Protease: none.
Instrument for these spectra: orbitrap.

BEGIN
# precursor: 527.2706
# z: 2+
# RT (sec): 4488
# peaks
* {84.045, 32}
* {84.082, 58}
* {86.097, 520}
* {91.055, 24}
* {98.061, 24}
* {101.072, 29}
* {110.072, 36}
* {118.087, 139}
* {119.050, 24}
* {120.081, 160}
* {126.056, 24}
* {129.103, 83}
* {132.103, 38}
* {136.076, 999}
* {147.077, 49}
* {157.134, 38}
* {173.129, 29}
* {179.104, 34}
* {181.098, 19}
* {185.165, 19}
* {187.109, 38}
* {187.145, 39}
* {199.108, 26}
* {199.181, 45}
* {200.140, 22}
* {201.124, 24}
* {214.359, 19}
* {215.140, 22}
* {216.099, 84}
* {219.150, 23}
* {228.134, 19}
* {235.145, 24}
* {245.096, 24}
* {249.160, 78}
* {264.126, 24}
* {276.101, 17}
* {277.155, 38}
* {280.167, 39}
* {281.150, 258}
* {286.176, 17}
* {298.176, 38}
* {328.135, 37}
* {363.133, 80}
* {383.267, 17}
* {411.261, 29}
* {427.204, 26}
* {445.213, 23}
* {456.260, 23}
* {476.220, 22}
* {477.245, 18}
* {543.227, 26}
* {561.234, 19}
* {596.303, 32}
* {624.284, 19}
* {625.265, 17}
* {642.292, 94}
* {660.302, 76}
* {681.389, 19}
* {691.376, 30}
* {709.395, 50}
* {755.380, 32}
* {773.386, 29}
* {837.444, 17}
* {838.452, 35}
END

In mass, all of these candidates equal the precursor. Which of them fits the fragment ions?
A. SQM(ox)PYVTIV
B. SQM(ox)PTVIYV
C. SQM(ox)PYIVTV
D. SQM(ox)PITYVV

SQM(ox)PTVIYV (B). Ion types: b and y; matched: 4 for A, 7 for B, 4 for C and 4 for D.

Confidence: near certain, 99%
Ion assignments: 84.045 is imm. Q-NH3 | 86.097 is imm. L/I | 101.072 is imm. Q | 118.087 is y1 | 136.076 is imm. Y | 173.129 is int TV-CO | 181.098 is int PT-H2O | 199.108 is int PT | 201.124 is int TV | 216.099 is b2 | 245.096 is int M(ox)P | 249.160 is int IY-CO | 276.101 is int QM(ox) | 277.155 is int IY | 280.167 is int PTV-H2O | 281.150 is y2 | 298.176 is int PTV | 363.133 is b3 | 411.261 is int PTVI | 445.213 is int M(ox)PTV | 543.227 is b5-H2O | 561.234 is b5 | 596.303 is b6-CH4SO | 642.292 is b6-H2O | 660.302 is b6 | 755.380 is b7-H2O | 773.386 is b7